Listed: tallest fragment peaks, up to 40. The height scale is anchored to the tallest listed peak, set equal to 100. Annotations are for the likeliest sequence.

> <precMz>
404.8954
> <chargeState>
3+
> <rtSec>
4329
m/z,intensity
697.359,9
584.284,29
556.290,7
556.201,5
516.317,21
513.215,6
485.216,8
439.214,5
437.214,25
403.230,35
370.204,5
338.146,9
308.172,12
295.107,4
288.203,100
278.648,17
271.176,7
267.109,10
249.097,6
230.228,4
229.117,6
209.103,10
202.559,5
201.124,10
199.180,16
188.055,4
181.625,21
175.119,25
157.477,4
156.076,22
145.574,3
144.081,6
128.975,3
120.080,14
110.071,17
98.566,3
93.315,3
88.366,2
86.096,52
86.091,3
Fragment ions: 175.119 = y1, 288.203 = y2, 403.230 = y3, 516.317 = y4, 308.172 = b3, 437.214 = b4, 584.284 = b5, 271.176 = y2-17, 556.290 = a5, 201.124 = internal ID-28, 209.103 = internal AH, 229.117 = internal ID, 249.097 = internal HE-18, 267.109 = internal HE, 338.146 = internal AHE, 485.216 = internal AHEF, 86.096 = imm. L/I, 110.071 = imm. H, 120.080 = imm. F
Putative peptide: VAHEFIIDLR
Probability: 0.99
Mods: none
Formula: C56H89N15O15
Peptide ends: one end was not made by the enzyme
Stretches of unproven order: V1-H3

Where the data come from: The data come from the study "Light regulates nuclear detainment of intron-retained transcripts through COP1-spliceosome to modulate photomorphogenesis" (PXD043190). Organism: Arabidopsis thaliana. Sample details: genotype: DCS2 overexpression (YFP tag); treatment: immunoprecipitation bait DCS2 (YFP tag). Digest: trypsin. Fragmentation by HCD; spectra measured on Orbitrap Fusion.